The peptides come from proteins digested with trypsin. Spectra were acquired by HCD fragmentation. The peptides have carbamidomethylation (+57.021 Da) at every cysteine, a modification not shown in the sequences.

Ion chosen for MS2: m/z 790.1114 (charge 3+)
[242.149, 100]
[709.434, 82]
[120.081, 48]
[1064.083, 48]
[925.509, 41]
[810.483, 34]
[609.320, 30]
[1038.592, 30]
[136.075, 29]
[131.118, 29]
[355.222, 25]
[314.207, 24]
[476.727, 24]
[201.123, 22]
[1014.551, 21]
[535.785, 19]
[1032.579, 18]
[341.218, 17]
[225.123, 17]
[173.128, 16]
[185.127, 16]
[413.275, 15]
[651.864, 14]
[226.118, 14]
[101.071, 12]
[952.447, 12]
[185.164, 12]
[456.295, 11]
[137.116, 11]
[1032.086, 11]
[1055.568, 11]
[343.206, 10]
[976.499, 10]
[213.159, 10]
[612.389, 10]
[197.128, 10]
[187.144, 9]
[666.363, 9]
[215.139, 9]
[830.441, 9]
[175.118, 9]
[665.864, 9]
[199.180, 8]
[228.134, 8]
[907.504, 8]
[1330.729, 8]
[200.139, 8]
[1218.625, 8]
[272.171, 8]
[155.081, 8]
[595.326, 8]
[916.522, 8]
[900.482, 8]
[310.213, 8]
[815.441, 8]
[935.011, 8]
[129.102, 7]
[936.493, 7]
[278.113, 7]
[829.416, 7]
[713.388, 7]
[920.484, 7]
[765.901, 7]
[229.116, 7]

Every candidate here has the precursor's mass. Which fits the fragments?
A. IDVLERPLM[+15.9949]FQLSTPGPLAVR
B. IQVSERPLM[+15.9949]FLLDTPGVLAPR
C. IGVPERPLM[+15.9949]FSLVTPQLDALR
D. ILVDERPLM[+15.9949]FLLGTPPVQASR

B, IQVSERPLM[+15.9949]FLLDTPGVLAPR.

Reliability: 0.99
Interpreted peaks:
b2	242.149
y7	709.434
imm F	120.081
y19^2+	1064.083
y9	925.509
y8	810.483
b10^2+	609.320
y10	1038.592
y7^2+	355.222
internal-LD-CO	201.123
y18^2+	1014.551
b9^2+	535.785
y19-CH4SO^2+ 13C	1032.579
b3	341.218
b2-NH3	225.123
internal-LA	185.127
imm Q	101.071
internal-VL-CO	185.164
y4	456.295
y19-CH4SO^2+	1032.086
y19-NH3^2+	1055.568
y3	343.206
internal-VL	213.159
b11^2+ 13C	666.363
b14^2+	830.441
y1	175.118
b11^2+	665.864
internal-QV	228.134
y9-H2O	907.504
internal-QV-CO	200.139
y2	272.171
internal-PG	155.081
b6	713.388
internal-LD	229.116